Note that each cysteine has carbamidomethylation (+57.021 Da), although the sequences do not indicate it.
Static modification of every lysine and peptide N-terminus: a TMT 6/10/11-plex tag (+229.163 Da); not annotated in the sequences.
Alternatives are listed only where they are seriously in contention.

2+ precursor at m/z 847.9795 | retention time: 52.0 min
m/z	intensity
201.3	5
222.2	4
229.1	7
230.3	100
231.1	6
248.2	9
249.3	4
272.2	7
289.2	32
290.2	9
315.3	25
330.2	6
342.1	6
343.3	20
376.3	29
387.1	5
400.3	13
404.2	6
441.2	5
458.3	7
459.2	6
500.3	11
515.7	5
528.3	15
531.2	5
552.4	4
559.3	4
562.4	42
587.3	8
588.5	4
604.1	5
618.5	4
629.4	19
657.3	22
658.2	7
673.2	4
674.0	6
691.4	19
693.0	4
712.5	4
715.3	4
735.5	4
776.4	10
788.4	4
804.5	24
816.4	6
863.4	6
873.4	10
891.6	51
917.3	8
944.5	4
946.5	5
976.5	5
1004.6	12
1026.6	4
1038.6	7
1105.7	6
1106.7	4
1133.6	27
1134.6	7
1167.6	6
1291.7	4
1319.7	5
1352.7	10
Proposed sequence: LGQEFSIEWK
Posterior probability: 99%
Chemical formula: C74[13C]8H125N15[15N]2O21 | Theoretical neutral mass: 1693.9445 Da | Error: -0.0 ppm | Share of listed intensity explained: 55% | Cleavages seen: 8 of 9 | Species: Mus musculus | Residues the ladder does not order: S6-I7
Assignments: y5 (891.6); y2 (562.4); y1 (376.3); b8 (1133.6); a1 (315.3); y4 or b5 (804.5); b4 (657.3); b1 (343.3); y3 (691.4); a4 (629.4); b3 (528.3); b2 (400.3); b7 (1004.6); a3 (500.3); y9 (1352.7); a5 (776.4); b6-H2O (873.4); y6 (1038.6); b4+i (658.2); b8+i (1134.6); a8 (1105.7); y7 (1167.6); a7 (976.5); b9 (1319.7); a9 (1291.7)

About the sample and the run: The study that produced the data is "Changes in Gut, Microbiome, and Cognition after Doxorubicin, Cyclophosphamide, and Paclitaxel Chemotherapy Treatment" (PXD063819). This sample is of Mus musculus origin. Protease for the digest: trypsin. Measurements were performed with Orbitrap Eclipse as the instrument. Fragment m/z values are accurate only to about 0.5.